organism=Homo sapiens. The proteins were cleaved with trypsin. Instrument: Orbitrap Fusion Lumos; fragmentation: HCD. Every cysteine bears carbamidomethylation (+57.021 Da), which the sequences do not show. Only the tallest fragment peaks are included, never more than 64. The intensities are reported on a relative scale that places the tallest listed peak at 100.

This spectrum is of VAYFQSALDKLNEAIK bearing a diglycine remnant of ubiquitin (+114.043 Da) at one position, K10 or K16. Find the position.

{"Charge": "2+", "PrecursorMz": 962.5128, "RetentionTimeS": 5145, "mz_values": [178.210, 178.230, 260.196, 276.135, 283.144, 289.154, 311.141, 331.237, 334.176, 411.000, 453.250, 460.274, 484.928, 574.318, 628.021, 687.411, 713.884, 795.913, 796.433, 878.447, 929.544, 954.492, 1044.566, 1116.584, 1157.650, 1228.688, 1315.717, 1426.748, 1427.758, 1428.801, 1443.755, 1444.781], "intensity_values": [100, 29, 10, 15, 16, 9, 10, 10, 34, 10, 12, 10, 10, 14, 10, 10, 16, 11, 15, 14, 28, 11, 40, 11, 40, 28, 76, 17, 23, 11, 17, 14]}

The modification resides on K10; written in full, VAYFQSALDK(gg)LNEAIK. Putting the modification on K10 matches y2 at 260.196, y3 at 331.237 and y4 at 460.274; putting it on K16 does not.

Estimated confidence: 0.99
Assigned peaks: y11 (1315.72); y9 (1157.65); y8 (1044.57); b3 (334.18); y7 (929.54); y10 (1228.69); y12-NH3 13C (1427.76); y12-NH3 (1426.75); YF-CO internal (283.14); y12-NH3++ (713.88); FQ internal (276.14); y5 (574.32); y4 (460.27); y2 (260.20); y3 (331.24); YF internal (311.14)